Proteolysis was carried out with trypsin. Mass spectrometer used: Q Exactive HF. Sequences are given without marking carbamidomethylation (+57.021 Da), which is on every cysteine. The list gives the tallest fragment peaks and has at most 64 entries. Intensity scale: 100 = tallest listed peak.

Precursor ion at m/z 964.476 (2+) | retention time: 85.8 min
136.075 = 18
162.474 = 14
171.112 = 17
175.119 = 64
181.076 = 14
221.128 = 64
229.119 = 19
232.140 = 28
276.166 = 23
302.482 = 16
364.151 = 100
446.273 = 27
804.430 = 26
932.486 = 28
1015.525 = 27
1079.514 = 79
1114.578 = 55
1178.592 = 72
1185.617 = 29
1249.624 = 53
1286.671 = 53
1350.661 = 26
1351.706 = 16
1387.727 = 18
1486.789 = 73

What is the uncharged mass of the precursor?
With 1.00728 as the proton mass, (m/z − 1.00728) × 2 = 1926.937 Da.

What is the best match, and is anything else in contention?
TFDLTTAVM(ox)QTQEGLTR (confidence 0.99)

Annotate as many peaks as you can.
AV internal	171.11
y1	175.12
a2	221.13
DL internal	229.12
y2	276.17
b3	364.15
y4	446.27
y7	804.43
y8	932.49
y9	1079.51
y10	1178.59
y11-CH4SO	1185.62
y11	1249.62
y12-CH4SO	1286.67
y12	1350.66
y13-CH4SO	1387.73

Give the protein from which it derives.
adenosine deaminase (add1, A0A4Y4B7Y2, Microbacterium maritypicum), residues 75 to 91 (other genes whose proteins hold it: 2).